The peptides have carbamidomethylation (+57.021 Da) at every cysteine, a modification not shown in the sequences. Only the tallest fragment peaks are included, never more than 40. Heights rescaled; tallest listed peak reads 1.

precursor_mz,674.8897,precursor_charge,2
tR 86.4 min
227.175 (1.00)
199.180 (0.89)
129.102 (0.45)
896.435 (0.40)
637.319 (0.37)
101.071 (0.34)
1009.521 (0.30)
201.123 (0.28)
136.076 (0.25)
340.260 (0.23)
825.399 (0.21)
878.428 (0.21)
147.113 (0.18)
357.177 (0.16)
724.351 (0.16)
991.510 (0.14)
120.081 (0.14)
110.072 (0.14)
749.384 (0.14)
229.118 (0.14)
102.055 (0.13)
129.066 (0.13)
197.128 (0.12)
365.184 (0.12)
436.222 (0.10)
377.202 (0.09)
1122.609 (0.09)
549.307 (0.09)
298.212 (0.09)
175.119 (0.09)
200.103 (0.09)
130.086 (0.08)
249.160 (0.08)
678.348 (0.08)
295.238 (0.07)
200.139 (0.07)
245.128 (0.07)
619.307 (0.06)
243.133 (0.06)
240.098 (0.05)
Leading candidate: LLIIATSPYTEK - almost certain
Error: -0.1 ppm; Protein: RuvB-like helicase (ruvbl2, A0A8C4E2H6); Species: Dicentrarchus labrax; Neutral mass: 1347.765 Da; Order not shown by the fragments: P8-Y9, T10-E11
Assignments:
227.175 (1.00) "b2"
199.180 (0.89) "a2"
129.102 (0.45) "y1-H2O"
896.435 (0.40) "y8"
637.319 (0.37) "y5"
101.071 (0.34) "none"
1009.521 (0.30) "y9"
201.123 (0.28) "none"
136.076 (0.25) "imm. Y"
340.260 (0.23) "b3"
825.399 (0.21) "y7"
878.428 (0.21) "y8-H2O"
147.113 (0.18) "y1"
357.177 (0.16) "ATSP internal"
724.351 (0.16) "y6"
991.510 (0.14) "y9-H2O"
120.081 (0.14) "none"
110.072 (0.14) "none"
749.384 (0.14) "none"
229.118 (0.14) "none"
102.055 (0.13) "imm. E"
129.066 (0.13) "none"
197.128 (0.12) "none"
365.184 (0.12) "none"
436.222 (0.10) "none"
377.202 (0.09) "y3"
1122.609 (0.09) "y10"
549.307 (0.09) "none"
298.212 (0.09) "IIA internal"
175.119 (0.09) "none"
200.103 (0.09) "none"
130.086 (0.08) "y1-NH3"
249.160 (0.08) "none"
678.348 (0.08) "none"
295.238 (0.07) "none"
200.139 (0.07) "none"
245.128 (0.07) "none"
619.307 (0.06) "y5-H2O"
243.133 (0.06) "none"
240.098 (0.05) "none"

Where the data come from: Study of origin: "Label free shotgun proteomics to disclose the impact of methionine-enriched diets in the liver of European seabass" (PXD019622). The sample was obtained from Dicentrarchus labrax. The sample: material: liver; time: 85 days of feeding. Protein digestion was performed with trypsin. Data were collected on Q Exactive.